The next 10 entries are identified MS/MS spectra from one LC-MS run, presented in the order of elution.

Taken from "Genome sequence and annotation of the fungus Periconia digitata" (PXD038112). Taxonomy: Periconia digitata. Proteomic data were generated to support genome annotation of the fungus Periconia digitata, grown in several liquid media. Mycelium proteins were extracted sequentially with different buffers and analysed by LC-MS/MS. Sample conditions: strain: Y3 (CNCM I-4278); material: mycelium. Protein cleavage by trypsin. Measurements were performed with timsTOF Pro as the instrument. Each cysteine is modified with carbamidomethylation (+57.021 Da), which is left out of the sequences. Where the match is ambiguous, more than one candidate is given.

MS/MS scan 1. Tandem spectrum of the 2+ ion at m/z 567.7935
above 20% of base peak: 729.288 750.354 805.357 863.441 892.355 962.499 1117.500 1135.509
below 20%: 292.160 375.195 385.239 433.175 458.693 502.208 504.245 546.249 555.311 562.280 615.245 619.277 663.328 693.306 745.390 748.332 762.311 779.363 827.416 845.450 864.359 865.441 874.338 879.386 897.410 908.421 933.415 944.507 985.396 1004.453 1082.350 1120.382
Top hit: TAVLSTTAQDK
Conf.: 0.99
Alternative assignments: none
Mass error: -17.9 ppm
Assigned peaks: 385.239 b4; 555.311 b6-H2O; 562.280 y5; 663.328 y6; 745.390 b8; 750.354 y7; 845.450 y8-H2O; 863.441 y8; 944.507 y9-H2O; 962.499 y9

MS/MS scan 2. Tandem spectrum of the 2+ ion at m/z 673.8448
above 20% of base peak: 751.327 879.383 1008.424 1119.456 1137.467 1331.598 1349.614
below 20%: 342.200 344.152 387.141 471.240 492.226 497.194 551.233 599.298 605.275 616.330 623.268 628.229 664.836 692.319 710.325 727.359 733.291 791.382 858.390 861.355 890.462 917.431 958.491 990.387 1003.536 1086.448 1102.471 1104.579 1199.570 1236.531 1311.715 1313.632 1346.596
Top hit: NQTIVVSGESGAGK
Conf.: 0.90
Alternative assignments: none
Mass error: -6.5 ppm
Assigned peaks: 344.152 b3; 605.275 y7; 664.836 p-H2O^2; 692.319 y8; 791.382 y9; 890.462 y10; 1003.536 y11; 1104.579 y12

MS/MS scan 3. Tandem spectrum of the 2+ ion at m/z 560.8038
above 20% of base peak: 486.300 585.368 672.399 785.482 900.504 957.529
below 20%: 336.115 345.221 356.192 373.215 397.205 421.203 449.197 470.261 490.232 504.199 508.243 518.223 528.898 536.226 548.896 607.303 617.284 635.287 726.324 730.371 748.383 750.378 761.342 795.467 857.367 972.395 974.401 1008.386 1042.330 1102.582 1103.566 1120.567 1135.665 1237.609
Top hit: YGDLSVLPTR
Conf.: 0.99
Alternative assignments: none
Mass error: +0.6 ppm
Assigned peaks: 336.115 b3; 356.192 y3-NH3; 373.215 y3; 421.203 a4; 449.197 b4; 470.261 y9-H2O^2; 486.300 y4; 518.223 b5-H2O; 536.226 b5; 585.368 y5; 617.284 b6-H2O; 672.399 y6; 730.371 b7-H2O; 748.383 b7; 785.482 y7; 900.504 y8; 957.529 y9

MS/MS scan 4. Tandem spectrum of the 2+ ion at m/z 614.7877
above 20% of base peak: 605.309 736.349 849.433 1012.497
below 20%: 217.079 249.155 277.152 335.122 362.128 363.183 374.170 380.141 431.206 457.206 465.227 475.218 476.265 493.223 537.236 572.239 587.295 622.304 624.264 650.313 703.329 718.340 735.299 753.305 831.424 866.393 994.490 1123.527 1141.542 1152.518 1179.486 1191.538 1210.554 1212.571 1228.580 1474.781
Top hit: SEYIMELTDK
Conf.: 0.99
Alternative assignments: none
Mass error: -6.9 ppm
Assigned peaks: 217.079 b2; 249.155 internal-YI-CO; 277.152 internal-YI; 362.128 b3-H2O; 363.183 y3; 374.170 internal-IME; 380.141 b3; 465.227 a4; 475.218 b4-H2O; 476.265 y4; 493.223 b4; 537.236 internal-EYIM; 587.295 y5-H2O; 605.309 y5; 624.264 b5; 718.340 y6-H2O; 735.299 b6-H2O; 736.349 y6; 753.305 b6; 831.424 y7-H2O; 849.433 y7; 866.393 b7; 994.490 y8-H2O; 1012.497 y8; 1123.527 y9-H2O; 1141.542 y9

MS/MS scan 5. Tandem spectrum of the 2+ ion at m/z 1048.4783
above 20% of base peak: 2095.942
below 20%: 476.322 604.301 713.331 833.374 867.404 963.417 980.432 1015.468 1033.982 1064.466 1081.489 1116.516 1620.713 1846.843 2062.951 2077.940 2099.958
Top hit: TFNIQNDFTPEEEDQIR
Conf.: 0.90
Alternative assignments: none
Mass error: -3.5 ppm
Assigned peaks: 604.301 b5; 833.374 b7; 867.404 y14^2; 963.417 b8-NH3; 980.432 b8; 1015.468 y8; 1064.466 b9-NH3; 1081.489 b9; 1116.516 y9; 1620.713 y13; 2095.942 p

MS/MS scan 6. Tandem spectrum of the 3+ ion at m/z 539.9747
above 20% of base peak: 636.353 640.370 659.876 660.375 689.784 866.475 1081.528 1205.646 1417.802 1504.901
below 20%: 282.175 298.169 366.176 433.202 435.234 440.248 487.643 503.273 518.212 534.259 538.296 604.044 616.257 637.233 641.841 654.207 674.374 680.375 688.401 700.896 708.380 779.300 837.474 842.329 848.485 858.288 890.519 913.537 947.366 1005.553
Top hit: LSVISIDHLPSALPR
Conf.: 0.90
Alternative assignments: none
Mass error: -14.0 ppm
Assigned peaks: 282.175 b3-H2O; 366.176 internal-IDH; 435.234 internal-HLPS; 440.248 y12^3; 503.273 y9^2; 538.296 b10^2; 640.370 y6; 659.876 y12^2; 700.896 y13-NH3^2; 890.519 y8; 1005.553 y9; 1205.646 y11; 1417.802 y13

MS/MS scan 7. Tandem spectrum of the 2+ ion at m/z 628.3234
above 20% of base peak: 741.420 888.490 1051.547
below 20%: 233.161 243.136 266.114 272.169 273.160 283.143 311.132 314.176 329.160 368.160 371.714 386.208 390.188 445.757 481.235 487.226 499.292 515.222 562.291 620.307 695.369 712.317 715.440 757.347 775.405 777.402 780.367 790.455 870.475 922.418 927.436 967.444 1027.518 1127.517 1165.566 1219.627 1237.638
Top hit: GFYFIEINPR
Conf.: 0.99
Alternative assignments: none
Mass error: -5.9 ppm
Assigned peaks: 272.169 y2; 368.160 b3; 386.208 y3; 487.226 a4; 499.292 y4; 515.222 b4; 741.420 y6; 757.347 b6; 870.475 y7-H2O; 888.490 y7; 967.444 b8-NH3; 1051.547 y8

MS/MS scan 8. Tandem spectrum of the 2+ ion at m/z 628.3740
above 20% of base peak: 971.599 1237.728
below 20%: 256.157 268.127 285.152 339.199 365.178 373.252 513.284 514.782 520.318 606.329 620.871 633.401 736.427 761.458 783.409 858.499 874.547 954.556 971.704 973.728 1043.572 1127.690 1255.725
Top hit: QGVPLQLFVVR
Conf.: 0.99
Alternative assignments: none
Mass error: -9.1 ppm
Assigned peaks: 268.127 b3-NH3; 285.152 b3; 339.199 internal-PLQ; 365.178 b4-NH3; 373.252 y3; 520.318 y4; 633.401 y5; 736.427 b7; 761.458 y6; 874.547 y7; 971.599 y8; 1127.690 y10

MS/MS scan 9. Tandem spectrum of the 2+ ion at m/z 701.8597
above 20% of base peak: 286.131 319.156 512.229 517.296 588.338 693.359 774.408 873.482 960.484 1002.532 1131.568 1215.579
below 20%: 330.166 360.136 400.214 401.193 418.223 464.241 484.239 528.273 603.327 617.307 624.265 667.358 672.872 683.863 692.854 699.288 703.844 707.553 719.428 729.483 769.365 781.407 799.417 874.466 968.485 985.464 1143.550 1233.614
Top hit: GLTEEVWAVVDGK
Conf.: 0.99
Alternative assignments: none
Mass error: -6.5 ppm
Assigned peaks: 319.156 y3; 400.214 y4-H2O; 418.223 y4; 512.229 b5-H2O; 517.296 y5; 588.338 y6; 692.854 p-H2O^2; 693.359 p-NH3^2; 774.408 y7; 873.482 y8; 1002.532 y9; 1131.568 y10; 1215.579 y11-NH3

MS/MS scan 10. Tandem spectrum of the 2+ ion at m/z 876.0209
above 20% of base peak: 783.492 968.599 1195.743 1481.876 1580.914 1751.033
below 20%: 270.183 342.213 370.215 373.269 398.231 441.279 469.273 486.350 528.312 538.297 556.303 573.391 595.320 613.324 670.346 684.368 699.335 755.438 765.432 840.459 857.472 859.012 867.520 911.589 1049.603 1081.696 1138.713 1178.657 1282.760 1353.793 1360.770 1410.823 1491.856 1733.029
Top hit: AVVAGASGGIGQPLSLLLK
Conf.: 0.98
Alternative assignments: none
Mass error: -4.6 ppm
Assigned peaks: 270.183 b3; 398.231 b5; 441.279 a6; 469.273 b6; 528.312 a7; 538.297 b7-H2O; 556.303 b7; 573.391 y5; 595.320 b8-H2O; 613.324 b8; 670.346 b9; 765.432 b10-H2O; 840.459 b11; 867.520 p-NH3^2; 911.589 y8; 968.599 y9; 1081.696 y10; 1138.713 y11; 1178.657 b14; 1195.743 y12; 1282.760 y13; 1353.793 y14; 1360.770 b16-H2O; 1410.823 y15; 1481.876 y16; 1491.856 b17; 1580.914 y17; 1751.033 p